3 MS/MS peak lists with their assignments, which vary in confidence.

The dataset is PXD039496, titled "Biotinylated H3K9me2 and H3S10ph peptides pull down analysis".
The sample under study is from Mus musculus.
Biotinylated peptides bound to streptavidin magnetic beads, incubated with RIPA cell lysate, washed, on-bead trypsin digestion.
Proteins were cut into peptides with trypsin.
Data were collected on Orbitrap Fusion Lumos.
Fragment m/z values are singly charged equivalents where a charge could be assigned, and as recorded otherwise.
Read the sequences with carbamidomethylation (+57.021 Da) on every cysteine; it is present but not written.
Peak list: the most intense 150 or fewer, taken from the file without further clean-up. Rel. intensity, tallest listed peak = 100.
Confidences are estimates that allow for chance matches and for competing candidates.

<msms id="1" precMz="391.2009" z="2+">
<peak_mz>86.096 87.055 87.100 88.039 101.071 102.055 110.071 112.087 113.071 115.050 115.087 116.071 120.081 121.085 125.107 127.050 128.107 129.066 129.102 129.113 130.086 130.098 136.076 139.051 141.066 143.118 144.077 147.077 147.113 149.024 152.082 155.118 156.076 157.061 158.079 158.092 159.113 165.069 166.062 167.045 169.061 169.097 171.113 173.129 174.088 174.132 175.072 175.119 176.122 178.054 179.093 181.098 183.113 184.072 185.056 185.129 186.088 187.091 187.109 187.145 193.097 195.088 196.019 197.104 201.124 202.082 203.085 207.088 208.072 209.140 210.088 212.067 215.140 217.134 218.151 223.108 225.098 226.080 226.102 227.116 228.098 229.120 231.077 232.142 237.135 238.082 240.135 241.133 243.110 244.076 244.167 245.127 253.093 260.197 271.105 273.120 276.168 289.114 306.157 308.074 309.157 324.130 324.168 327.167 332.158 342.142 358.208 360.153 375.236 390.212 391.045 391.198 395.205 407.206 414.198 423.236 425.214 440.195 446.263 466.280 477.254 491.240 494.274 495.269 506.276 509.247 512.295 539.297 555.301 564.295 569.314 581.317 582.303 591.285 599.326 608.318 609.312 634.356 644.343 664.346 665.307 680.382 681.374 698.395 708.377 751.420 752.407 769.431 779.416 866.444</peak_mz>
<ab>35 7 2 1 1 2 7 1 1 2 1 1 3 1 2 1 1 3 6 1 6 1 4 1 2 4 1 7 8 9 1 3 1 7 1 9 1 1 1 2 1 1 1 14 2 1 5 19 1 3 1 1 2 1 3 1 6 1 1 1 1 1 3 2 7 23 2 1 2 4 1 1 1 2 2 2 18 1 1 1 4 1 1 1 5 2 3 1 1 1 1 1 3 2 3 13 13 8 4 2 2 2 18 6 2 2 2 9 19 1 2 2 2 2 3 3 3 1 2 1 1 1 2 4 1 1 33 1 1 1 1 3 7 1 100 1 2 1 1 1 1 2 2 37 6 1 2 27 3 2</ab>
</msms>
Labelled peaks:
Imm-D 88.039
Imm-H 110.071
Imm-R-NH3 112.087
Imm-R 129.113
y1-NH3 158.092
y1 175.119
y1 13C 176.122
a2 197.104
b2-H2O 207.088
b2 225.098
b2 13C 226.102
b3-H2O 306.157
b3 324.168
precursor++ 391.198
b4 395.205
y5-H2O 539.297
y6 644.343
Possible identities:
* HSVADPR 0.80

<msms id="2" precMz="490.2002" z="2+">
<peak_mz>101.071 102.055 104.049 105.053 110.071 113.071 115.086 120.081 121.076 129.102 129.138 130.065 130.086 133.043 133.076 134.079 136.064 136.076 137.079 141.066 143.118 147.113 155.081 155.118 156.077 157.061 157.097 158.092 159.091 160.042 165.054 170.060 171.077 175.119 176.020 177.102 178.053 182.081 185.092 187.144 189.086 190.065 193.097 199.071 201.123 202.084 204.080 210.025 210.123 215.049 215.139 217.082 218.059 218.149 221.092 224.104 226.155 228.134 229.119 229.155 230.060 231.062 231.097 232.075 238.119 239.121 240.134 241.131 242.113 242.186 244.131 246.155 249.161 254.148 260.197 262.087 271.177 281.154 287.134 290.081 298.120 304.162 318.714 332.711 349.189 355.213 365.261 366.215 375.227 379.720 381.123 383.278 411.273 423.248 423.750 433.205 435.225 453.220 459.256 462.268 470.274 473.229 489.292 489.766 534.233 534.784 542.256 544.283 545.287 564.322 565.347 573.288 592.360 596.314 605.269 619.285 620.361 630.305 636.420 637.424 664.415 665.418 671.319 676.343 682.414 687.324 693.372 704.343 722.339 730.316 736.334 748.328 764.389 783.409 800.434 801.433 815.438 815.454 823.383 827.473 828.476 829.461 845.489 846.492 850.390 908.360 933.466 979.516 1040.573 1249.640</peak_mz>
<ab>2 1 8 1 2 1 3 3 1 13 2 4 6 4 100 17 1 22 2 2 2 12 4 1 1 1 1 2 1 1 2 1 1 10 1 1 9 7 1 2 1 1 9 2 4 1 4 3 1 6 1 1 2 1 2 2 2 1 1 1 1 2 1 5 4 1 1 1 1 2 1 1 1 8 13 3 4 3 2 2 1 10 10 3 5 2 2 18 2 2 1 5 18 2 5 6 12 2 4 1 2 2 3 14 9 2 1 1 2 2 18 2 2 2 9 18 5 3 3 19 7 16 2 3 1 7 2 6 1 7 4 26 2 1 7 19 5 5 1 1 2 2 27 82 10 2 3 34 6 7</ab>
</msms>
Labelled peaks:
Imm-E 102.055
Imm-C(cam) 133.043
y1-NH3 158.092
Imm-W 159.091
y1 175.119
a2 204.080
b2 232.075
y2-NH3 287.134
y2 304.162
y3 433.205
y4 619.285
y5-H2O 730.316
y5 748.328
y6 908.360
Possible identities:
* ACEWEER 0.90
Modified residues: only the fixed ones
Matched intensity: 11%

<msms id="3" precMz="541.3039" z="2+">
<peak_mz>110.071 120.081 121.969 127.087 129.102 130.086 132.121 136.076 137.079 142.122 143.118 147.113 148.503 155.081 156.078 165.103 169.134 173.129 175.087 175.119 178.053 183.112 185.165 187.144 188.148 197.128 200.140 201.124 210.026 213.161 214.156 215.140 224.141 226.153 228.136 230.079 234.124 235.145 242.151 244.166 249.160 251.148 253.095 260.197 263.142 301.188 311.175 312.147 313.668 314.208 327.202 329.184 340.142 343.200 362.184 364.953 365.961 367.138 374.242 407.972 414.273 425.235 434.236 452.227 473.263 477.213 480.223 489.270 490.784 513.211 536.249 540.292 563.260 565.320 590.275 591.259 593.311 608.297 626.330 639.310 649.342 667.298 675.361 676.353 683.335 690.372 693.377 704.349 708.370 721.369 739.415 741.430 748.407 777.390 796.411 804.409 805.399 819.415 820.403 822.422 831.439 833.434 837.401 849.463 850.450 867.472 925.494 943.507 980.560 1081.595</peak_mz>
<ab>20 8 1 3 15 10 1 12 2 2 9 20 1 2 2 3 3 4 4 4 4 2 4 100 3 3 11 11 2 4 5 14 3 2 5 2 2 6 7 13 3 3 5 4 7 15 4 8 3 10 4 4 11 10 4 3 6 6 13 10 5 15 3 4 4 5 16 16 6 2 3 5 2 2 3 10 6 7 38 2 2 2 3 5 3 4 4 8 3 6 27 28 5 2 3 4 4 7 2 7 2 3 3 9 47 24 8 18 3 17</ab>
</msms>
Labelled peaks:
Imm-H 110.071
y1-H2O 129.102
y1-NH3 130.086
y1 147.113
a2 187.144
a2 13C 188.148
b2-H2O 197.128
int NI-CO 200.140
int LQ-CO 214.156
b2 215.140
int NI 228.136
int DN 230.079
int LQ 242.151
int HD 253.095
y2 260.197
y5++ 313.668
b3 343.200
int HDN 367.138
y3 374.242
y7-H2O++ 425.235
y7++ 434.236
int LHDN 480.223
y4 489.270
y8++ 490.784
y5 626.330
b6 708.370
y6 739.415
b7-H2O 804.409
b7-NH3 805.399
b7 822.422
y7-H2O 849.463
y7-NH3 850.450
y7 867.472
y8 980.560
Possible identities:
* TLQLHDNIK 0.99
Modified residues: none
Matched intensity: 54%
Protein match: Ubiquitin carboxyl-terminal hydrolase 26 (Usp26, Q99MX1)
Position in protein: 49-57